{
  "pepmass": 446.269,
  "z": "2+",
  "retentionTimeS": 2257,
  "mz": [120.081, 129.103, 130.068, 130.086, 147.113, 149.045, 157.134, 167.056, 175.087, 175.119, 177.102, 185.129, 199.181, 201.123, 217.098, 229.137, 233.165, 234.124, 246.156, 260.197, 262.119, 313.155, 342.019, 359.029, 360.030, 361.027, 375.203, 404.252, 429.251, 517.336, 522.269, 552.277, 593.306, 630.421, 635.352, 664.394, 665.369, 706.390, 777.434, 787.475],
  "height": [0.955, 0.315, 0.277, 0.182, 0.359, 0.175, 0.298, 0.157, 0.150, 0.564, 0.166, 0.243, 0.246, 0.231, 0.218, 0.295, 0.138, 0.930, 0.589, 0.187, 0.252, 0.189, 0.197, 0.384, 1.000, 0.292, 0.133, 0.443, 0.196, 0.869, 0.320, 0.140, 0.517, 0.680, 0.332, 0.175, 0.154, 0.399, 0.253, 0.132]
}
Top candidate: NFILGSLK (98%)
Modifications: none | Intensity explained: 39% | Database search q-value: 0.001 | Stretches of unproven order: N1-F2, G5-S6
Peak assignments:
* 147.11 = y1
* 260.20 = y2
* 404.25 = y4
* 517.34 = y5
* 630.42 = y6
* 262.12 = b2
* 375.20 = b3
* 129.10 = y1-H2O
* 130.09 = y1-NH3
* 234.12 = a2
* 120.08 = immonium F

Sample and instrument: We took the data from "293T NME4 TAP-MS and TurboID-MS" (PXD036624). Species of origin: Homo sapiens. Conditions of this sample: strain: HEK293T; material: cells; treatment: bait: NME4. Cleaved with trypsin. The fragmentation method was HCD, and the measurements were made on Q Exactive HF.